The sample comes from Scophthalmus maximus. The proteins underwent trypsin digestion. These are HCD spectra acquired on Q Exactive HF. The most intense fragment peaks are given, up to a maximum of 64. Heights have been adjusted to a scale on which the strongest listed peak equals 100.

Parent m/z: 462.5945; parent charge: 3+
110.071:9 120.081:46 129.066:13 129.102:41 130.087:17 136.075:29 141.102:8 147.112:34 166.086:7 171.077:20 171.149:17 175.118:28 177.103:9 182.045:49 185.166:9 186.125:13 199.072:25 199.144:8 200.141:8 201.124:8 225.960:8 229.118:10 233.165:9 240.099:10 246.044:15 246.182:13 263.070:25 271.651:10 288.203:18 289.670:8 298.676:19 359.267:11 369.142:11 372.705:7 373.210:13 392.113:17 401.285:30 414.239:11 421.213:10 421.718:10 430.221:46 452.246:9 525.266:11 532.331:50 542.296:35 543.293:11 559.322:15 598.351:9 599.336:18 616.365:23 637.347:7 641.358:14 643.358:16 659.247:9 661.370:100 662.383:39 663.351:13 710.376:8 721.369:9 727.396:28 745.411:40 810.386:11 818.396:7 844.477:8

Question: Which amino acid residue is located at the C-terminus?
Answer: That is lysine (K).

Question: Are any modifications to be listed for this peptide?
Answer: Yes. What should be reported: carbamidomethylation on the N-terminus.

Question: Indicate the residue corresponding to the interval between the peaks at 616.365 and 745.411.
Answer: Between the peaks lies a gap of 129.046, matching glutamate (E), for which the residue mass is 129.043.

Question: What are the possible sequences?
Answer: (+57.02)-KLDQVEQELVK
Confidence: 0.85
Alternatives: K(+57.02)LDQVEQELVK (confidence 0.05)
The peaks do not settle the modification site.

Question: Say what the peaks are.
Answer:
| m/z | ion |
|---|---|
| 129.102 | y1-18 |
| 130.087 | y1-17 |
| 141.102 | b2-18^2+ |
| 147.112 | y1 |
| 186.125 | b1 |
| 246.182 | y2 |
| 271.651 | b4^2+ |
| 359.267 | y3 |
| 373.210 | y6^2+ |
| 414.239 | b3 |
| 525.266 | b4-17 |
| 542.296 | b4 |
| 598.351 | y5-18 |
| 599.336 | y5-17 |
| 616.365 | y5 |
| 641.358 | b5 |
| 727.396 | y6-18 |
| 745.411 | y6 |
| 844.477 | y7 |

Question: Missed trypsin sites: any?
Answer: The enzyme failed to cut after K1, giving a count of 1.

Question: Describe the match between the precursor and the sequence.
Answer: The deviation from the calculated m/z of 462.5927 is +3.9 ppm.

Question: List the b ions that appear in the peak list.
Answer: b1, b3, b4 and b5.

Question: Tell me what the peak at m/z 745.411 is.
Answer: m/z 745.411 is y6: the last 6 residues (EQELVK), charge 1+.